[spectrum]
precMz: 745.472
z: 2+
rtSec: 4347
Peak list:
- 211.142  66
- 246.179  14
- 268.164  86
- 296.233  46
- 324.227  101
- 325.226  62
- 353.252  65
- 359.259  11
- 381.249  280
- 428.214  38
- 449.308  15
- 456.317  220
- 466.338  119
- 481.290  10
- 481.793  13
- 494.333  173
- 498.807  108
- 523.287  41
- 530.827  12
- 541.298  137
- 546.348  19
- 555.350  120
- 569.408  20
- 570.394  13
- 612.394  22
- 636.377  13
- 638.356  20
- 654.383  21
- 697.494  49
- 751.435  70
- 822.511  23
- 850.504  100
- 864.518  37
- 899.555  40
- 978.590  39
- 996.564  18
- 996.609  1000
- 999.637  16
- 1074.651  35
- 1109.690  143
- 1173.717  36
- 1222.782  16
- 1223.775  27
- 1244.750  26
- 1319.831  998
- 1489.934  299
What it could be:
* GIPLIPSDKLPIVK, 0.99
PTMs: none; Formula: C71H124N16O18; Calculated monoisotopic mass: 1488.9280 Da; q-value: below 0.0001; Precursor neutral mass: 1488.929 Da; Order taken from the database: G1-I2, S7-D8, V13-K14
Fragment matches: 211.142 int IP, 246.179 y2+, 268.164 b3+, 324.227 int IPL, 353.252 a4+, 359.259 y3+, 381.249 b4+, 428.214 int PSDK, 456.317 y4+, 466.338 a5+, 494.333 b5+, 498.807 y9++, 541.298 int PSDKL, 546.348 y10-H2O++, 555.350 y10++, 569.408 y5+, 697.494 y6+, 899.555 y8+, 978.590 y9-H2O+, 996.609 y9+, 1109.690 y10+, 1222.782 y11+, 1244.750 b12+, 1319.831 y12+, 1489.934 precursor+

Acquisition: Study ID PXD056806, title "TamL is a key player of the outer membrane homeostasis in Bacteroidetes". Species of origin: Flavobacterium johnsoniae. The sample: medium: CYE medium. Protease used: trypsin. Mass spectrometer used: timsTOF Pro.